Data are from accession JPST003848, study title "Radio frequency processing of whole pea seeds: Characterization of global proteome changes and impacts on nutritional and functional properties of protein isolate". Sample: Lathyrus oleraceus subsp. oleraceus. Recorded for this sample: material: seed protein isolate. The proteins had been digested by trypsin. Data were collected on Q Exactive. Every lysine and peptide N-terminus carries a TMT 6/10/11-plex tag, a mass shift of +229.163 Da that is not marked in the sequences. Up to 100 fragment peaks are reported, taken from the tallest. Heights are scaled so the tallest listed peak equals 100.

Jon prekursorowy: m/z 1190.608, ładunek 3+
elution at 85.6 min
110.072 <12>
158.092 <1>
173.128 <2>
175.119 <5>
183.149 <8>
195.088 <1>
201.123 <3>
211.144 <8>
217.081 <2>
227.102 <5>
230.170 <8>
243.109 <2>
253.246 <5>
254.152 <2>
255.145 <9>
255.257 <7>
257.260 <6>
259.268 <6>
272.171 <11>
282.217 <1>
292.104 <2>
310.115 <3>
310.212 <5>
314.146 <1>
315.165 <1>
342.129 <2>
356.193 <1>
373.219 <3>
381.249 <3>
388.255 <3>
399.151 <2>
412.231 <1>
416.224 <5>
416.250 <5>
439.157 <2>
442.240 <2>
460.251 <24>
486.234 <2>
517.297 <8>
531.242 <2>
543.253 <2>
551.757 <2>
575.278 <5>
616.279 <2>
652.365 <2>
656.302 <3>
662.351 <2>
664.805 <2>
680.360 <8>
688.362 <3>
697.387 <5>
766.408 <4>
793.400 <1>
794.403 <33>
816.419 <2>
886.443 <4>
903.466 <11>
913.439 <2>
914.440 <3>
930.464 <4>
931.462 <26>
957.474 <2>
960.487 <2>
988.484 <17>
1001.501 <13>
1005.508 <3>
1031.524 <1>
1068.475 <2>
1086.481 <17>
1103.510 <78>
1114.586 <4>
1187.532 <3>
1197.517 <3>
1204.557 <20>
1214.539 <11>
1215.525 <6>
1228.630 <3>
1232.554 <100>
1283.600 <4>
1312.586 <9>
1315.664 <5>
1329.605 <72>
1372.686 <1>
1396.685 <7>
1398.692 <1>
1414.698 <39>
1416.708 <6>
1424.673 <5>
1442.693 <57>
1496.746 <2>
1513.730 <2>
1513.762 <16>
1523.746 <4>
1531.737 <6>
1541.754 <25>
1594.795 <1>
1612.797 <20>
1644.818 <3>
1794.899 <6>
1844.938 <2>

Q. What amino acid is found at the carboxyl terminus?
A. It is arginine (R).

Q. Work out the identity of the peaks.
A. [(110.072, "imm. H"), (158.092, "y1-NH3"), (173.128, "int(IS-CO)"), (175.119, "y1"), (183.149, "int(PL-CO)"), (195.088, "int(HG)"), (201.123, "int(IS)"), (211.144, "int(PL)"), (217.081, "int(DT)"), (227.102, "int(EP)"), (230.170, "cleaved tag"), (243.109, "int(NQ)"), (255.145, "y2-NH3"), (272.171, "y2"), (310.115, "int(HGD)"), (310.212, "int(PLV)"), (314.146, "int(ANQ)"), (315.165, "int(SNI)"), (342.129, "int(DEP)"), (356.193, "y3-NH3"), (373.219, "y3"), (381.249, "int(PLVA)"), (388.255, "a1"), (399.151, "int(GDEP)"), (416.250, "b1"), (439.157, "int(HGDE)"), (442.240, "y4-H2O"), (460.251, "y4"), (486.234, "b6-NH3^2+"), (517.297, "b2"), (543.253, "b7-H2O^2+"), (575.278, "y5"), (652.365, "a3"), (656.302, "b9-H2O^2+"), (662.351, "b3-H2O"), (680.360, "b3"), (688.362, "y6"), (766.408, "a4"), (794.403, "b4"), (816.419, "y7"), (903.466, "a5"), (914.440, "b5-NH3"), (930.464, "y8"), (931.462, "b5"), (960.487, "a6"), (988.484, "b6"), (1001.501, "y9"), (1086.481, "b7-NH3"), (1103.510, "b7"), (1114.586, "y10"), (1204.557, "a8"), (1214.539, "b8-H2O"), (1215.525, "b8-NH3"), (1228.630, "y11"), (1232.554, "b8"), (1312.586, "b9-NH3"), (1315.664, "y12"), (1329.605, "b9"), (1398.692, "y13-H2O"), (1414.698, "a10"), (1416.708, "y13"), (1424.673, "b10-H2O"), (1442.693, "b10"), (1513.730, "y14-H2O"), (1513.762, "a11"), (1523.746, "b11-H2O"), (1531.737, "y14"), (1541.754, "b11"), (1594.795, "b12-H2O"), (1612.797, "b12"), (1644.818, "y15"), (1794.899, "b14-H2O"), (1844.938, "y17")]

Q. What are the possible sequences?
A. WTYNHGDEPLVAISLLDTSNIANQLDSTPR - 0.99